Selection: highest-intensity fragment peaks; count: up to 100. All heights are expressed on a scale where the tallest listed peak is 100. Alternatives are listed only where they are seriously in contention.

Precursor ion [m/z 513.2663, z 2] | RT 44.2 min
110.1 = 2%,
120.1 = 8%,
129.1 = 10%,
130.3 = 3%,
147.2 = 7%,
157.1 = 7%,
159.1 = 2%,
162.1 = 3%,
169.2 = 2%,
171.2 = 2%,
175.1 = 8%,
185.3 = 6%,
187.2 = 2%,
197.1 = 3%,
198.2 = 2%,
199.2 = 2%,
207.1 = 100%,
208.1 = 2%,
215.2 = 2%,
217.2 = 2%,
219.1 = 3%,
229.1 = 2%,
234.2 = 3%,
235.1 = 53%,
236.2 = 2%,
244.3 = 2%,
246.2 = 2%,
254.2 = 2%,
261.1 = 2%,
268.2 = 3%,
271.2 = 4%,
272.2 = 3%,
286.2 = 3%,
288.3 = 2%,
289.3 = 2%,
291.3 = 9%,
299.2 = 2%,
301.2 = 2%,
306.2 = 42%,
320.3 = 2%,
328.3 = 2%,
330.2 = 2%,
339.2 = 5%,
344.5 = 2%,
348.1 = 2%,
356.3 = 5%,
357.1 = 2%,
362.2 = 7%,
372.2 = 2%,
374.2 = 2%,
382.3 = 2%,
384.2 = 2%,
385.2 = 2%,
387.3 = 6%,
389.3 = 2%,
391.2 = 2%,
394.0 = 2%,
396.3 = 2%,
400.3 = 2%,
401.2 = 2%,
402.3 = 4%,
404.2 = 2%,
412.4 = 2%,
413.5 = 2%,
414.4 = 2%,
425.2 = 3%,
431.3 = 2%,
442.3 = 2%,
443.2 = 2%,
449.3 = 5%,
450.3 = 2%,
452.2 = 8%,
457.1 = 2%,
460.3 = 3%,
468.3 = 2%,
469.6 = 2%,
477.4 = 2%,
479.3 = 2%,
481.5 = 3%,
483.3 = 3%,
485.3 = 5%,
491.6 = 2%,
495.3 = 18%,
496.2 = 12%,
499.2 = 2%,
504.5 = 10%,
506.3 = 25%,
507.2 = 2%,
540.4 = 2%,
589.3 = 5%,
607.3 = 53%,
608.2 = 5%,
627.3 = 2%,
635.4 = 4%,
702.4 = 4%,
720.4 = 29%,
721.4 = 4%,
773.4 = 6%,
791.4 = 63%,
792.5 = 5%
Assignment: SFALTGSAGSK
Confidence in the match: 99%
Not ruled out: n/a
Error: -0.9 ppm
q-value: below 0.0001
Observed mass: 1024.518 Da
Interpreted peaks:
| m/z | ion |
|---|---|
| 147.2 | y1 |
| 234.2 | y2 |
| 291.3 | y3 |
| 362.2 | y4 |
| 449.3 | y5 |
| 506.3 | y6 |
| 607.3 | y7 |
| 720.4 | y8 |
| 791.4 | y9 |
| 235.1 | b2 |
| 306.2 | b3 |
| 129.1 | y1-H2O |
| 431.3 | y5-H2O |
| 589.3 | y7-H2O |
| 702.4 | y8-H2O |
| 773.4 | y9-H2O |
| 401.2 | b4-H2O |
| 207.1 | a2 |
| 504.5 | precursor-H2O^2 |
| 120.1 | imm(F) |
| 507.2 | y6+i |
| 608.2 | y7+i |
| 721.4 | y8+i |

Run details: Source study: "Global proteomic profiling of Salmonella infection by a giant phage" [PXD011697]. Digest: trypsin. MS/MS acquired on Orbitrap Fusion Lumos. Low-resolution MS/MS; allow 0.5 m/z on fragment masses.